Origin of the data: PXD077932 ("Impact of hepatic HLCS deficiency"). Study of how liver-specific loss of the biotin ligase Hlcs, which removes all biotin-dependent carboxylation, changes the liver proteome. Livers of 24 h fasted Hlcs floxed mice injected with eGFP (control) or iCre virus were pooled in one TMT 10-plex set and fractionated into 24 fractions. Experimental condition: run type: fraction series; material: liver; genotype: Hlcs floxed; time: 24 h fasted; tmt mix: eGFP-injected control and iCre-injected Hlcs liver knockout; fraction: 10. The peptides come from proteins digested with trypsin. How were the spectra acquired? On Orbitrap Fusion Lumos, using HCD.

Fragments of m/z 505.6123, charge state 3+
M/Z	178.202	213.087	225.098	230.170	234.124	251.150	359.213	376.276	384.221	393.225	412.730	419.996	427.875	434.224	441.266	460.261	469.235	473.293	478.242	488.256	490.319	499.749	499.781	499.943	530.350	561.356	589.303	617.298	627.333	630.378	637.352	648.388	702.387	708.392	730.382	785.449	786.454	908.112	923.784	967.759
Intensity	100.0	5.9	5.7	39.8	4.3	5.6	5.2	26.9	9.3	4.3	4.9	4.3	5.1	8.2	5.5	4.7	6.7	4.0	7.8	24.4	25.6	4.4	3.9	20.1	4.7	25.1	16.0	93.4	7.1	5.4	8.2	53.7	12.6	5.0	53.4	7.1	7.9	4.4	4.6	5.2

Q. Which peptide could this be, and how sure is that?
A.
- (+229.16)-EEEIHSANK(+229.16) (confidence 0.99)

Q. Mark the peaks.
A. 225.098 int. HS, 230.170 cleaved tag, 251.150 int. IH, 359.213 b1+, 376.276 y1+, 384.221 y5-H2O++, 393.225 y5++, 434.224 b5++, 460.261 a2+, 473.293 y2-NH3+, 488.256 b2+, 490.319 y2+, 561.356 y3+, 589.303 a3+, 617.298 b3+, 630.378 y4-H2O+, 648.388 y4+, 702.387 a4+, 730.382 b4+, 785.449 y5+

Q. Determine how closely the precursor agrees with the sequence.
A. Theoretical m/z = 505.6120, thus error = +0.6 ppm.

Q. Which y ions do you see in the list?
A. y1, y2, y3, y4 and y5.

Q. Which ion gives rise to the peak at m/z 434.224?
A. m/z 434.224 is assigned as b5++, that is, the first 5 residues (EEEIH), charge 2+.

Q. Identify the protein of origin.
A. Rho guanine nucleotide exchange factor 10-like protein (Arhgef10l, A2AWP8), residues 701 to 709.